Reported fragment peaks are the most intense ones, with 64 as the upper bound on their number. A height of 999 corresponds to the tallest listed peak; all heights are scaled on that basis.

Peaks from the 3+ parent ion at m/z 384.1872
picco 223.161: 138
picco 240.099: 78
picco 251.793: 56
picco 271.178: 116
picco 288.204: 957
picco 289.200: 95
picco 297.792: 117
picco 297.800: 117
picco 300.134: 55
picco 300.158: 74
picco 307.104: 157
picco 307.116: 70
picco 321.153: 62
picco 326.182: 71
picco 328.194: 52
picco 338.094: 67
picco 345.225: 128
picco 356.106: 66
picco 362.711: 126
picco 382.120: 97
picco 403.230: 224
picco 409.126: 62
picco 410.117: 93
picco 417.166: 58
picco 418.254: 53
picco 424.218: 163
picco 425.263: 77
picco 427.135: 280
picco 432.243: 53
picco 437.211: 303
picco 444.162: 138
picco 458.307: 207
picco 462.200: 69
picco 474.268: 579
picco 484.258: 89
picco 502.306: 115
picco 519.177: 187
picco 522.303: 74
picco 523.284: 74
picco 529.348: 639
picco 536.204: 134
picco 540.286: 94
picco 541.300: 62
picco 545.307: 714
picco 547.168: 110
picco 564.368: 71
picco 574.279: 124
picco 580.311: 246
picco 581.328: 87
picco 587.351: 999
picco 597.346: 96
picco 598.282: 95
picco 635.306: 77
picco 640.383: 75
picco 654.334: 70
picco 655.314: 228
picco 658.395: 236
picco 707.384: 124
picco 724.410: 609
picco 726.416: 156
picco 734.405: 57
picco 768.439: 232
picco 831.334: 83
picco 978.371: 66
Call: C(pam)DHHIADLR
Confidence: 99%
PTMs: propionamide on C1; Chemical formula: C47H75N17O15S; Precursor mass error: +4.2 ppm; Intensity explained: 37%; Backbone bonds with an ion: 5 of 8; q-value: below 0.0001; Protein match: Growth arrest-specific protein 7 (GAS7, O60861); Location: 318-326; Species: Homo sapiens
Annotated peaks: 271.178: y2-NH3+ | 288.204: y2+ | 300.158: int. IAD | 362.711: y6++ | 403.230: y3+ | 409.126: b3-H2O+ | 427.135: b3+ | 474.268: y4+ | 587.351: y5+ | 707.384: y6-NH3+ | 724.410: y6+

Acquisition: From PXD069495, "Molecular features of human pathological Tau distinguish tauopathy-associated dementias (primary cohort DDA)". The material is from Homo sapiens. The enzyme used for digestion was trypsin. The mass spectrometer was timsTOF Pro.